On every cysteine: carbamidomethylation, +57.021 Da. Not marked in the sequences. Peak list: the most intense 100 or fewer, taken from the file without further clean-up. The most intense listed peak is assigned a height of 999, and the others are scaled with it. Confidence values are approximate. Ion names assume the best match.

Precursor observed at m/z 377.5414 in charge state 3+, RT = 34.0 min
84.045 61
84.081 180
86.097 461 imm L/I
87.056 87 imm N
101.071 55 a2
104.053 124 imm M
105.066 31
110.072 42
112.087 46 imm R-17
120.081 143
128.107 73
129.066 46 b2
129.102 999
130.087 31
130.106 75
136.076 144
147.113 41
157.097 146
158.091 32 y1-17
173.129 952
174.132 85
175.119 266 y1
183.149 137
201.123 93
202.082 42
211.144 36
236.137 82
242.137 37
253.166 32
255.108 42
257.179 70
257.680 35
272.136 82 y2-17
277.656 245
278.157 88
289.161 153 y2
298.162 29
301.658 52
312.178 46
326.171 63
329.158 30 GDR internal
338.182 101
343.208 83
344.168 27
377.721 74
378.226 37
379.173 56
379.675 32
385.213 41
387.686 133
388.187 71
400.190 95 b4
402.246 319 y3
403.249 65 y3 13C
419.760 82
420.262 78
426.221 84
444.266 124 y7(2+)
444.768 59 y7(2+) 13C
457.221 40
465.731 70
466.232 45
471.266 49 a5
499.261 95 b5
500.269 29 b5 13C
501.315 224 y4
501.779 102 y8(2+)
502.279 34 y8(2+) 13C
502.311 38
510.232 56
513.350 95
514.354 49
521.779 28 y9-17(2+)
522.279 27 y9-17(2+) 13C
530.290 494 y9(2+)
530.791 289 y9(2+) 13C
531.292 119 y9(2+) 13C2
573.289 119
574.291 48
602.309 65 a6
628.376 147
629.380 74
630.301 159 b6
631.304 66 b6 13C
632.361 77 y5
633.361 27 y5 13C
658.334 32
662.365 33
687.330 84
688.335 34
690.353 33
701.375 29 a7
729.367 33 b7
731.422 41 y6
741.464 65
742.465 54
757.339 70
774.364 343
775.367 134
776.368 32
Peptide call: AGDRVMVLNR (confidence 0.99)
Formula: C46H83N17O14S; Monoisotopic mass: 1129.6026 Da; Explained intensity: 37%; From protein: Synaptic vesicle membrane protein VAT-1 homolog (VAT1, Q99536); Protein positions: 130-139; Protein's organism: Homo sapiens; Observed mass: 1129.602 Da; Residues whose order the peaks leave open: none

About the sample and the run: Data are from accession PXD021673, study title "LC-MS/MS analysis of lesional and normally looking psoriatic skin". The sample is from Homo sapiens. Sample conditions: material: healthy skin; clinical group: healthy volunteer. The peptides result from digestion with trypsin. For these measurements the instrument was Q Exactive and fragmentation was done by HCD.